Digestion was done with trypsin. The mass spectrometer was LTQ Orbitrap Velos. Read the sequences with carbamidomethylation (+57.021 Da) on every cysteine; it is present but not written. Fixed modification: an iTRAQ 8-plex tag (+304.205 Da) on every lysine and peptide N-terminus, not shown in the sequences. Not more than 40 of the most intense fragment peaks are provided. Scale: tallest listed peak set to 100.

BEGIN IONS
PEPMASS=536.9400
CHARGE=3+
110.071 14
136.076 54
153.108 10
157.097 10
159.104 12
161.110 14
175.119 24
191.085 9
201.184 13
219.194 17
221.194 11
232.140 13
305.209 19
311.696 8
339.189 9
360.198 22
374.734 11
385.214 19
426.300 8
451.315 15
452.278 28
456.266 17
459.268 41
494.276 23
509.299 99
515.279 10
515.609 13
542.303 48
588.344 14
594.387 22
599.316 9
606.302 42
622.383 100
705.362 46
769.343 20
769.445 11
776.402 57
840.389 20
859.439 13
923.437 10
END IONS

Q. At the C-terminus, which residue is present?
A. Arginine (R)

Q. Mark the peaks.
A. [(175.119, "y1"), (232.140, "y2"), (360.198, "y3"), (459.268, "y4"), (606.302, "y5"), (840.389, "y7"), (452.278, "b1"), (509.299, "b2"), (622.383, "b3"), (542.303, "y5-CH4SO"), (705.362, "y6-CH4SO"), (776.402, "y7-CH4SO"), (923.437, "y8-CH4SO"), (594.387, "a3"), (515.609, "prec-CH4SO(3+)"), (136.076, "Imm-Y"), (305.209, "whole tag")]

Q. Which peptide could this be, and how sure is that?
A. FGLM[Oxidation]AYM[Oxidation]VQGR
How sure: 99%

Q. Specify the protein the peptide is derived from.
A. valine--tRNA ligase (PTTT1_LOCUS4099, A0A8J9T5C2), residues 163 to 173.

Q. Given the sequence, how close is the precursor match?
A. The error is -7.8 ppm, given a calculated m/z of 536.9442.